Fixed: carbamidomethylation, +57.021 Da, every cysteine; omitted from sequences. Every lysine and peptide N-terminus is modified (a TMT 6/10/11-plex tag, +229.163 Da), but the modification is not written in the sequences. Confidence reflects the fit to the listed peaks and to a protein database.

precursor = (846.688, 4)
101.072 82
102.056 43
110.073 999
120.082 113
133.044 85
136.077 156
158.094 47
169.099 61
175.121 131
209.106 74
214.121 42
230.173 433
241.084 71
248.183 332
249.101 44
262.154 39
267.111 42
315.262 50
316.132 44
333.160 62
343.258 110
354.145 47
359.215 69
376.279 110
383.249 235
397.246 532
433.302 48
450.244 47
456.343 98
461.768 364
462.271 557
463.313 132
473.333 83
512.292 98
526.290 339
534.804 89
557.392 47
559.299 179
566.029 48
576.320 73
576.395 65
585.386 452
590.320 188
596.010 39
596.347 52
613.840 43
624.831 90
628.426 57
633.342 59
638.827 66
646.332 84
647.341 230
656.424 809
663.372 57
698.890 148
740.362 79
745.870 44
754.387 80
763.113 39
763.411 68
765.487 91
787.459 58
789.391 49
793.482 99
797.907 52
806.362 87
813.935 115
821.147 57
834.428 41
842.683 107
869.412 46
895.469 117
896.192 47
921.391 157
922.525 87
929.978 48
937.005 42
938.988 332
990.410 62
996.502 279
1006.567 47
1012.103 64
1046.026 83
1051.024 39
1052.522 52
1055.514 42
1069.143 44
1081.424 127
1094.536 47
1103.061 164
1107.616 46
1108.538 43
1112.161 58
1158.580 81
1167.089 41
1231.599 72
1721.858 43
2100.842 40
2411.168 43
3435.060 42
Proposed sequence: LLEAHEEQNVDSYTEAVKEYDSISR
Probability: 0.99
Mods: only the fixed ones
Calculated mass: 3382.6934 Da
Share of listed intensity explained: 68%
Bond coverage: 22 of 24
Protein match: Alpha-soluble NSF attachment protein (Napa, Q9DB05)
Neutral mass: 3382.723 Da
Peak identities: 175.121 y1 +R; 262.154 y2 +S; 462.271 y4 +SI; 740.362 y6 +YD; 869.412 y7 +E; 613.840 y8^2 +K; 663.372 y9^2 +V; 698.890 y10^2 +A; 763.411 y11^2 +E; 813.935 y12^2 +T; 895.469 y13^2 +Y; 938.988 y14^2 +S; 996.502 y15^2 +D; 1046.026 y16^2 +V; 1103.061 y17^2 +N; 1167.089 y18^2 +Q; 1231.599 y19^2 +E; 343.258 b1 +L; 456.343 b2 +L; 585.386 b3 +E; 656.424 b4 +A; 793.482 b5 +H; 397.246 b5^2; 922.525 b6 +E; 461.768 b6^2; 526.290 b7^2 +E; 590.320 b8^2 +Q; 647.341 b9^2 +N; 754.387 b11^2 +VD; 797.907 b12^2 +S; 158.094 y1-17; 929.978 y14-18^2; 1094.536 y17-17^2; 1158.580 y18-17^2; 638.827 b9-17^2; 745.870 b11-17^2; 789.391 b12-17^2; 315.262 a1; 557.392 a3; 628.426 a4; 765.487 a5; 209.106 int AH; 214.121 int NV; 249.101 int HE-18; 267.111 int HE; 101.072 immonium Q; 102.056 immonium E; 110.073 immonium H; 136.077 immonium Y; 230.173 whole tag

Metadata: Sample details: organism: Mus musculus; material: skin; treatment: vehicle (propylene glycol, ethanol, water); time: 1 week; fraction: 4. enzyme=trypsin. Data were collected with HCD fragmentation on Q Exactive.